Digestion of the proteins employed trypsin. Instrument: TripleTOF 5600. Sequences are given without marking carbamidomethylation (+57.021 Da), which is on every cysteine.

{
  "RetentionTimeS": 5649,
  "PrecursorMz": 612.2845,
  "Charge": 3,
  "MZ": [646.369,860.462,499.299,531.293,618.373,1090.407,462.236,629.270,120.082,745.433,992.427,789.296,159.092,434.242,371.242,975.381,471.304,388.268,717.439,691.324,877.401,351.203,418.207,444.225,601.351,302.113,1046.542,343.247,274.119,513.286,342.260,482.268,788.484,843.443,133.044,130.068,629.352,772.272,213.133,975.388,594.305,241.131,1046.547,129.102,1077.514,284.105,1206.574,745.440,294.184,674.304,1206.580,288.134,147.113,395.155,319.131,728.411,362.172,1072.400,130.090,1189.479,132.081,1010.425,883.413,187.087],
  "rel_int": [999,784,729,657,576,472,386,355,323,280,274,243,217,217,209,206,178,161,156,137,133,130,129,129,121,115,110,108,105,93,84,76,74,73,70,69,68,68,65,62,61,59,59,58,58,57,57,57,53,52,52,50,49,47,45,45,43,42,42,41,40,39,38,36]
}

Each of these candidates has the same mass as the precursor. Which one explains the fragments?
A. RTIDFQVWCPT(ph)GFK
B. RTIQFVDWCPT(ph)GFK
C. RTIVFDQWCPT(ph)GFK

B - RTIQFVDWCPT(ph)GFK. In terms of matched b and y ions, the counts are 11 for A, 16 for B and 11 for C.

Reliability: firm
Fragment ions: 147.113 (y1), 294.184 (y2), 351.203 (y3), 629.270 (y5), 789.296 (y6), 395.155 (y6++), 975.381 (y7), 1090.407 (y8), 1189.479 (y9), 371.242 (b3), 499.299 (b4), 646.369 (b5), 745.433 (b6), 860.462 (b7), 1046.542 (b8), 1206.574 (b9), 129.102 (y1-H2O), 434.242 (y4-H3PO4), 531.293 (y5-H3PO4), 691.324 (y6-H3PO4), 772.272 (y6-NH3), 877.401 (y7-H3PO4), 992.427 (y8-H3PO4), 1072.400 (y8-H2O), 241.131 (b2-NH3), 482.268 (b4-NH3), 728.411 (b6-NH3), 843.443 (b7-NH3), 343.247 (a3), 471.304 (a4), 618.373 (a5), 717.439 (a6), 274.119 (internal-DW-CO), 302.113 (internal-DW), 362.172 (internal-FVD), 120.082 (imm. F), 133.044 (imm. C(cam)), 159.092 (imm. W)